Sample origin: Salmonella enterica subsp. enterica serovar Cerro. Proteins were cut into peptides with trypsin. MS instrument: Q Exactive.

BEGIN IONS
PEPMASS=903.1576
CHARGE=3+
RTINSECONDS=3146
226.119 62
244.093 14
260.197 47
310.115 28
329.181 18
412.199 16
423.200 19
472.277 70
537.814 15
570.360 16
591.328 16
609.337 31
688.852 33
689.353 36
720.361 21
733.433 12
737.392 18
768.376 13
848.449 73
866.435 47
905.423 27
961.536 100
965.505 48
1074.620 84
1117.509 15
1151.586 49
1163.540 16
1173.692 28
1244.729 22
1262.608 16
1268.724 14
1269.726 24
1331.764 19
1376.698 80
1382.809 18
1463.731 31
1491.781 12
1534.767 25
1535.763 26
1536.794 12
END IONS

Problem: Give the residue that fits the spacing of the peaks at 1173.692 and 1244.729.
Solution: The gap comes to 71.037. The residue that fits is alanine (A), residue mass 71.037.

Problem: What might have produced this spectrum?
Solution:
1. KINTLYDILVASPQWVEQHPDLK (99%)

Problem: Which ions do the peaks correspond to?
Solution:
- 226.12: int(PQ)
- 260.20: y2
- 329.18: int(INT)
- 412.20: int(PQW)
- 472.28: y4
- 537.81: b9²⁺
- 570.36: b5
- 591.33: y5-H2O
- 609.34: y5
- 688.85: y11²⁺
- 689.35: y11²⁺ 13C
- 720.36: y6-NH3
- 737.39: y6
- 848.45: b7
- 866.44: y7
- 961.54: b8
- 965.51: y8
- 1074.62: b9
- 1151.59: y9
- 1173.69: b10
- 1244.73: b11
- 1262.61: y10-NH3
- 1331.76: b12
- 1376.70: y11
- 1463.73: y12
- 1534.77: y13
- 1535.76: y13 13C

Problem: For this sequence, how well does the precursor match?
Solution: The m/z calculates to 903.1533, so the error is +4.7 ppm.

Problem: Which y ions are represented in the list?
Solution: y2, y4, y5, y6, y7, y8, y9, y11, y12 and y13.